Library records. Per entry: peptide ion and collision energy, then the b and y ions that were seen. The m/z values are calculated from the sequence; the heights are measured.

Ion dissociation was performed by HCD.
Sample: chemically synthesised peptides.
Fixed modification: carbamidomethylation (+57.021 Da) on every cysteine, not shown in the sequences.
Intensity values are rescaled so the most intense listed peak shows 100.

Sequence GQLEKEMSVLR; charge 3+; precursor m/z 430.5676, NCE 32
175.1190 : 100 y1
186.0873 : 58 b2
288.2030 : 40 y2
299.1714 : 3 b3
303.1756 : 14 y5++
387.2714 : 31 y3
428.2140 : 2 b4
431.7444 : 45 y7++
474.3035 : 100 y4
496.2657 : 11 y8++
552.8077 : 21 y9++
605.3439 : 83 y5
616.8370 : 5 y10++
685.3515 : 12 b6
734.3865 : 92 y6
862.4815 : 36 y7
991.5241 : 7 y8

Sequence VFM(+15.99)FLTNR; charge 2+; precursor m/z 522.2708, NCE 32
175.1190 : 17 y1
247.1441 : 23 b2
289.1619 : 7 y2
390.2096 : 31 y3
394.1795 : 10 b3
399.2024 : 6 y6++
472.7366 : 10 y7++
503.2936 : 34 y4
650.3621 : 100 y5
797.3975 : 51 y6
944.4658 : 9 y7

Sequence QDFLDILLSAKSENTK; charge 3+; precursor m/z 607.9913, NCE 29
147.1128 : 7 y1
244.0928 : 11 b2
248.1605 : 4 y2
362.2034 : 2 y3
389.2087 : 4 y7++
391.1612 : 5 b3
432.7247 : 13 y8++
489.2667 : 20 y9++
545.8088 : 40 y10++
578.2780 : 13 y5
659.8643 : 100 y12++
706.3730 : 9 y6
716.4063 : 44 y13++
732.3563 : 4 b6
777.4101 : 11 y7
789.9405 : 29 y14++
838.4305 : 2 b15++
847.4540 : 15 y15++
864.4421 : 33 y8
977.5262 : 16 y9
1090.6102 : 5 y10

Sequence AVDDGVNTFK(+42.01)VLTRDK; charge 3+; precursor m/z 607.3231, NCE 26
171.1128 : 9 b2
286.1397 : 2 b3
519.2885 : 1 y4
632.3564 : 7 y10++
681.8906 : 2 y11++
710.4014 : 13 y12++
731.4410 : 2 y6
767.9149 : 16 y13++
825.4283 : 100 y14++
874.9625 : 3 y15++
901.5466 : 2 y7
1048.6150 : 1 y8
1263.7056 : 2 y10

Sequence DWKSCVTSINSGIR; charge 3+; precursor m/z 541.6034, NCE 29
175.1190 : 7 y1
302.1135 : 9 b2
330.1954 : 4 y6++
339.1392 : 5 b5++
345.2245 : 10 y3
388.6734 : 2 b6++
424.2352 : 1 y8++
432.2565 : 28 y4
439.1973 : 9 b7++
517.2405 : 1 b4
546.2994 : 100 y5
659.3835 : 27 y6
661.3483 : 11 y12++
677.2712 : 22 b5
746.4155 : 56 y7
754.3879 : 4 y13++
776.3396 : 14 b6
847.4632 : 31 y8
877.3873 : 5 b7
964.4193 : 8 b8

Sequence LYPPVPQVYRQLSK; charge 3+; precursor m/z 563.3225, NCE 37
147.1128 : 10 y1
234.1448 : 10 y2
277.1547 : 8 b2
347.2289 : 2 y3
511.2931 : 5 y8++
559.8195 : 100 y9++
609.3537 : 7 y10++
631.3886 : 3 y5
657.8801 : 14 y11++
706.4064 : 31 y12++
794.4519 : 10 y6
893.5203 : 12 y7
894.5084 : 4 b8
1021.5789 : 6 y8
1118.6317 : 50 y9
1217.7001 : 4 y10
1314.7528 : 5 y11

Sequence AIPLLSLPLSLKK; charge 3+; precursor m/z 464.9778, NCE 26
147.1128 : 4 y1
185.1284 : 23 b2
238.1656 : 1 y4++
275.2078 : 3 y2
343.2340 : 22 y6++
388.2918 : 2 y3
443.2920 : 3 y8++
475.3239 : 19 y4
499.8340 : 16 y9++
556.3761 : 9 y10++
588.4079 : 7 y5
604.9025 : 100 y11++
685.4607 : 30 y6
798.5447 : 7 y7
885.5768 : 22 y8
998.6608 : 30 y9
1111.7449 : 5 y10

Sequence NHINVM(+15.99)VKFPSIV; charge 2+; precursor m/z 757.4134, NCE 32
231.1703 : 10 y2
252.1091 : 100 b2
365.1932 : 52 b3
415.2551 : 40 y4
479.2361 : 14 b4
562.3235 : 6 y5
578.3045 : 20 b5
690.4185 : 11 y6
700.3920 : 5 y12++
725.3399 : 12 b6
824.4083 : 18 b7
952.5033 : 8 b8
1035.5907 : 5 y9
1099.5717 : 8 b9
1149.6337 : 7 y10